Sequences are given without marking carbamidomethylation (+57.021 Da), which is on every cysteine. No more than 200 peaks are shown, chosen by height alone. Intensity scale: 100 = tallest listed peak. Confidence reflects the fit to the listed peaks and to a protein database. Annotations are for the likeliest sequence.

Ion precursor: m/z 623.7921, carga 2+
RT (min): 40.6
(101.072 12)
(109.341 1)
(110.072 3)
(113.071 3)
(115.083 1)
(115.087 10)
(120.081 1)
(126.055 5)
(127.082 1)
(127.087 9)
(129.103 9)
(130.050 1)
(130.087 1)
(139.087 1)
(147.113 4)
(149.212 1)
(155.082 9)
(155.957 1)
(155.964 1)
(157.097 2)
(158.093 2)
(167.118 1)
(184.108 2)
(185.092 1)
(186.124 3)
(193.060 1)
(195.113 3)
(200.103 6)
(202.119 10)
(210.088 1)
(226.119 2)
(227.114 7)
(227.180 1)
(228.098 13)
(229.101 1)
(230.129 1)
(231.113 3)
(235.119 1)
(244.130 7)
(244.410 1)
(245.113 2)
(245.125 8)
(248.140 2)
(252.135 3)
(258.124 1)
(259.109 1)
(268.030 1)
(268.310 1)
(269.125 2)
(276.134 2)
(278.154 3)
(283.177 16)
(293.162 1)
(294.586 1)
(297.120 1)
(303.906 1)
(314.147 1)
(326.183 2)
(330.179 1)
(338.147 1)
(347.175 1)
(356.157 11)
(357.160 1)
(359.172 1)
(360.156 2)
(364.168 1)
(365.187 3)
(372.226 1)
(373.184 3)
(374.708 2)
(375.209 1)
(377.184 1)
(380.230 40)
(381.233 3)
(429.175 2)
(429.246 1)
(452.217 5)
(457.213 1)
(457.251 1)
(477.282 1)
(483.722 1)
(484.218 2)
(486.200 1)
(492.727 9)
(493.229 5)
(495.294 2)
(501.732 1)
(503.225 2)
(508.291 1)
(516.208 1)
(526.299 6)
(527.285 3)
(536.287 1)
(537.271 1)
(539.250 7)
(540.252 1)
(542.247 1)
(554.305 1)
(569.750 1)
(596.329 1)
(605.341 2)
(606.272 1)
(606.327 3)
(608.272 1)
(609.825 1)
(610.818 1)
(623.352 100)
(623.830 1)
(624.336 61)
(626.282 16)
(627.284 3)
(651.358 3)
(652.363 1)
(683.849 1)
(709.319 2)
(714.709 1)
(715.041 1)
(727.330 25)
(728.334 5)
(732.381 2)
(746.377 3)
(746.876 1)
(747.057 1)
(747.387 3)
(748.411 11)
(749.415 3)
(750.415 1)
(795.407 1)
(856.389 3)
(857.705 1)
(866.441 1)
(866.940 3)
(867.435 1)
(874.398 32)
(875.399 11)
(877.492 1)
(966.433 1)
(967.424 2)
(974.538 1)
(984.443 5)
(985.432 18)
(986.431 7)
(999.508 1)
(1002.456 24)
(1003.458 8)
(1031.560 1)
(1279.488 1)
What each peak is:
ion	m/z
y1 +K	147.113
y2 +M	278.154
y3 +S	365.187
y4 +S	452.217
y5 +S	539.250
y6 +S	626.282
y7 +T	727.330
y7 2+	364.168
y8 +F	874.398
y9 +Q	1002.456
y9 2+	501.732
b2 +SR(+0.98)	245.125
b3 +Q	373.184
y1-H2O	129.103
y1-NH3	130.087
y3-H2O	347.175
y6-H2O	608.272
y7-H2O	709.319
y8-H2O	856.389
y9-H2O	984.443
y9-NH3	985.432
y9-H2O 2+	492.727
b2-H2O	227.114
b2-NH3	228.098
b3-NH3	356.157
b4-NH3	503.225
int(QF-CO)	248.140
int(QF)	276.134
int(QFT-H2O)	359.172
int(QFT)	377.184
imm. Q	101.072
imm. F	120.081
b2-NH3 13C	229.101
b3-NH3 13C	357.160
y9-H2O 2+ 13C	493.229
y5 13C	540.252
y6 13C	627.284
y7 13C	728.334
y8 13C	875.399
y9-NH3 13C	986.431
y9 13C	1003.458
Likeliest peptide: SR(+0.98)QFTSSSSMK (99%)
Mods: citrullination on R2
Calculated monoisotopic mass: 1245.5660 Da
Bond coverage: 9 of 10
Precursor neutral mass: 1245.570 Da
Probably mixed in: GPPPPQGKPQGPPQQGGHPPPPQGR, 4+, precursor 623.33. Ions: b2 155.082, b3 252.135, y4 457.251, y5 554.305, y6 651.358, y7 748.411, y10 999.508

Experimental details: In terms of species, the sample is from Homo sapiens. The sample: material: stimulated saliva; extract: LysC and trypsin digest; method: nano-LC C18 reversed phase, Q Exactive HF, top12 DDA HCD. Fragmented by HCD.